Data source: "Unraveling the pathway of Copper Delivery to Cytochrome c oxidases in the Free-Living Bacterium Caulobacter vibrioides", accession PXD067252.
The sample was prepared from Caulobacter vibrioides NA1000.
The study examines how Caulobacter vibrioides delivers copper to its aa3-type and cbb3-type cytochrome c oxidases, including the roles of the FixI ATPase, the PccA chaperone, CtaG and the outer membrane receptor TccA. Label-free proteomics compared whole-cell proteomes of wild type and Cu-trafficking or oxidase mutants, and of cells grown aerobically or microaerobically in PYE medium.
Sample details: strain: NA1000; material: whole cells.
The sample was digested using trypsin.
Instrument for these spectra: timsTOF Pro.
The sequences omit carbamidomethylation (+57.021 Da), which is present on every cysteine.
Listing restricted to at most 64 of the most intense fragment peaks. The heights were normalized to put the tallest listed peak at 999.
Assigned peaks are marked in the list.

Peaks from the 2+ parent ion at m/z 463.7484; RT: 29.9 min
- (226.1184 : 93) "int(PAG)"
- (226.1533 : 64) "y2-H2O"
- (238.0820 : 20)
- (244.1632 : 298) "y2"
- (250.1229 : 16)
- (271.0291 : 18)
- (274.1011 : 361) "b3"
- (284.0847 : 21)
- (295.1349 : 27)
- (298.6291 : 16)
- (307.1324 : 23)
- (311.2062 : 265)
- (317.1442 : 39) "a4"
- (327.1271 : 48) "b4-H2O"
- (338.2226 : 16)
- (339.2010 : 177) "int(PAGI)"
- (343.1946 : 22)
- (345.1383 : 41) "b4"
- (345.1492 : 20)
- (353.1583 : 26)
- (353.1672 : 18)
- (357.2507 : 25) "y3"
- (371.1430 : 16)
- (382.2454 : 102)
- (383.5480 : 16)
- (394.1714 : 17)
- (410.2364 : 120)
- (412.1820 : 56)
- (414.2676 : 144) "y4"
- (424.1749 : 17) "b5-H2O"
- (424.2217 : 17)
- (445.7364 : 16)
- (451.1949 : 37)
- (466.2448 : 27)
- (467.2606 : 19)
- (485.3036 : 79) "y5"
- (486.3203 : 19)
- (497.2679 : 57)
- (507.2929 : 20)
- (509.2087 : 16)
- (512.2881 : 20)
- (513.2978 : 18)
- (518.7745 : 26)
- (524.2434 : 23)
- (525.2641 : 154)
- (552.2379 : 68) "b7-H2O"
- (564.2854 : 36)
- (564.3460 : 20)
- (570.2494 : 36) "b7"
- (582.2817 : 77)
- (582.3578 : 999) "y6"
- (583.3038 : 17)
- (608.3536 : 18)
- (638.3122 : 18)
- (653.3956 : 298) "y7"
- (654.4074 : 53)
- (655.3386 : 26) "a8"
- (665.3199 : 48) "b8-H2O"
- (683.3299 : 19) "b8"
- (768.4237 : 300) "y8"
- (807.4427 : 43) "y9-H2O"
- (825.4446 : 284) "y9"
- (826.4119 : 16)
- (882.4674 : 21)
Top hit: TGDAPAGIPK
How sure: 99%
Calculated monoisotopic mass: 925.4869 Da
Precursor mass error: -5.0 ppm
Share of listed intensity explained: 69%
Cleavages seen: 8 of 9
Protein match: TonB-dependent receptor (CCNA_01042, A0A0H3C705)
Cleavage: one end was not made by the enzyme
Residues whose order the peaks leave open: P9-K10